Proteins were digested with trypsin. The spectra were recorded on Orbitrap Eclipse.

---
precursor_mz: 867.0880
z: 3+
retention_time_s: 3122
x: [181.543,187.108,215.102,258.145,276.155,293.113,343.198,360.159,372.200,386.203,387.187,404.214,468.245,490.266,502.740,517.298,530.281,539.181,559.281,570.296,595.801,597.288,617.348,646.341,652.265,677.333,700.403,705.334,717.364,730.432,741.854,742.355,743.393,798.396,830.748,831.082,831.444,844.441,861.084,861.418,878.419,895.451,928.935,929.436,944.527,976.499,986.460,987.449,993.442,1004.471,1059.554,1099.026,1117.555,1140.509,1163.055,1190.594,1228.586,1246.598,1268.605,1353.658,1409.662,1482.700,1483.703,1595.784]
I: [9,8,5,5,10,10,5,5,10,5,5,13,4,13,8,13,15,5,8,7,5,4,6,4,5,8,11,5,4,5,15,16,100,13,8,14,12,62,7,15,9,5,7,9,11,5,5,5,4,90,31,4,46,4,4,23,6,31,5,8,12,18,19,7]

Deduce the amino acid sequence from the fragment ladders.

The precursor, m/z 867.0880 with charge state 3+, has neutral mass 2598.242 Da.

y series, read from the C-terminus, beginning at water plus a proton (19.018):
y2 276.155: +257.137 = a gap, perhaps E + K, or R + T
y3 404.214: +128.059 = Q
y4 517.298: +113.084 = L/I
y5 646.341: +129.043 = E
y6 743.393: +97.052 = P
y7 844.441: +101.048 = T
y8 1004.471: +160.030 = C(+57.02)
y9 1117.555: +113.084 = L/I
y10 1246.598: +129.043 = E
y11 1409.662: +163.064 = Y
Subtracting the last y ion from MH+: 1189.59 = residues left unassigned

Reading the b ions from the N-terminus, with a proton (1.007) as the start:
b2 215.102: +214.095 = a gap, perhaps D + V
b3 343.198: +128.096 = K
b4 490.266: +147.068 = F
b6 700.403: +210.137 = a gap, perhaps L/I + P
b7 831.444: +131.041 = M
b8 944.527: +113.083 = L/I
b9 1059.554: +115.027 = D
b10 1190.594: +131.040 = M
b11 1353.658: +163.064 = Y
b12 1482.700: +129.042 = E
b13 1595.784: +113.084 = L/I

The steps fix (214.095 Da)KF(210.137 Da)MLDMYELC(+57.02)TPELQ(257.137 Da), where a mass stands for residues that they leave open. I and L are not distinguished.

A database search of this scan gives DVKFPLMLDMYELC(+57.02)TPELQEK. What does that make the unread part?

214.095 Da is DV, whose residues add up to 214.095.
210.137 Da is PL, whose residues add up to 210.137.
257.137 Da is EK, whose residues add up to 257.138.
Whole peptide: calculated 2598.242 Da, measured 2598.242.

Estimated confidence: 99%
Assigned peaks:
187.11	a(2)
215.10	b(2)
258.15	y(2)-H2O
276.16	y(2)
293.11	internal YE
343.20	b(3)
360.16	internal MLD
372.20	y(6) 2+
386.20	y(3)-H2O
387.19	y(3)-NH3
404.21	y(3)
468.25	internal PELQ
490.27	b(4)
502.74	y(8) 2+
517.30	y(4)
530.28	b(9) 2+
539.18	internal DMYE
559.28	y(9) 2+
570.30	b(5)-NH3
595.80	b(10) 2+
597.29	internal PELQE
646.34	y(5)
677.33	b(11) 2+
700.40	b(6)
705.33	y(11) 2+
741.85	b(12) 2+
742.36	b(12) 2+ M+1
743.39	y(6)
798.40	b(13) 2+
831.44	b(7)
844.44	y(7)
861.08	p-H2O 3+
861.42	p-NH3 3+
878.42	b(14) 2+
928.94	b(15) 2+
929.44	b(15) 2+ M+1
944.53	b(8)
986.46	y(8)-H2O
987.45	y(8)-NH3
1004.47	y(8)
1059.55	b(9)
1117.56	y(9)
1190.59	b(10)
1228.59	y(10)-H2O
1246.60	y(10)
1353.66	b(11)
1409.66	y(11)
1482.70	b(12)
1483.70	b(12) M+1
1595.78	b(13)